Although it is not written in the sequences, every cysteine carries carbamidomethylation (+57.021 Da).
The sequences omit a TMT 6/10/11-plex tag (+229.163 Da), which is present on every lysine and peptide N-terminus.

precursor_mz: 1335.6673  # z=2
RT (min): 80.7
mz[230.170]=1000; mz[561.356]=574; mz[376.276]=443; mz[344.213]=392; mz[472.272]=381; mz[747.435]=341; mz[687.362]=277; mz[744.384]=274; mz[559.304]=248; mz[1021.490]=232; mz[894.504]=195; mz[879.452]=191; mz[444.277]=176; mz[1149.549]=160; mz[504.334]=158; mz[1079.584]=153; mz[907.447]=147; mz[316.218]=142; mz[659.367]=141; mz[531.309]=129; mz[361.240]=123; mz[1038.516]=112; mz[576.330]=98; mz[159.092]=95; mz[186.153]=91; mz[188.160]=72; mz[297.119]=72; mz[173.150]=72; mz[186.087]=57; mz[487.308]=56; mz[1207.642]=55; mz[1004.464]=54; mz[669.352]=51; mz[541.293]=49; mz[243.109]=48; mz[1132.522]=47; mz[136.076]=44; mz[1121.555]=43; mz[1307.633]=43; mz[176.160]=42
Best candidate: NQSQGYNQWQQGQFWGQK (prob. 99%)
Monoisotopic mass: 2669.3141 Da
Precursor mass error: +2.2 ppm
Intensity explained: 90%
Bond coverage: 15 of 17
Species: Homo sapiens
Order not shown by the fragments: W9-Q10, G12-Q13
Labelled peaks:
mz[230.170]=1000 [cleaved tag]; mz[561.356]=574 [y3]; mz[376.276]=443 [y1]; mz[344.213]=392 [b1]; mz[472.272]=381 [b2]; mz[747.435]=341 [y4]; mz[687.362]=277 [b4]; mz[744.384]=274 [b5]; mz[559.304]=248 [b3]; mz[1021.490]=232 [b7]; mz[894.504]=195 [y5]; mz[879.452]=191 [a6]; mz[444.277]=176 [a2]; mz[1149.549]=160 [b8]; mz[504.334]=158 [y2]; mz[1079.584]=153 [y7]; mz[907.447]=147 [b6]; mz[316.218]=142 [a1]; mz[659.367]=141 [a4]; mz[531.309]=129 [a3]; mz[361.240]=123 [unassigned]; mz[1038.516]=112 [unassigned]; mz[576.330]=98 [unassigned]; mz[159.092]=95 [immonium W]; mz[186.153]=91 [unassigned]; mz[188.160]=72 [unassigned]; mz[297.119]=72 [unassigned]; mz[173.150]=72 [unassigned]; mz[186.087]=57 [QG internal]; mz[487.308]=56 [y2-NH3]; mz[1207.642]=55 [y8]; mz[1004.464]=54 [b7-NH3]; mz[669.352]=51 [b4-H2O]; mz[541.293]=49 [b3-H2O]; mz[243.109]=48 [NQ internal]; mz[1132.522]=47 [b8-NH3]; mz[136.076]=44 [immonium Y]; mz[1121.555]=43 [a8]; mz[1307.633]=43 [unassigned]; mz[176.160]=42 [unassigned]

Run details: Source species: Homo sapiens. Experimental condition: run type: fraction series; material: cells; fraction: 6. The enzyme used for digestion was trypsin. Spectra were recorded on Q Exactive HF using HCD fragmentation.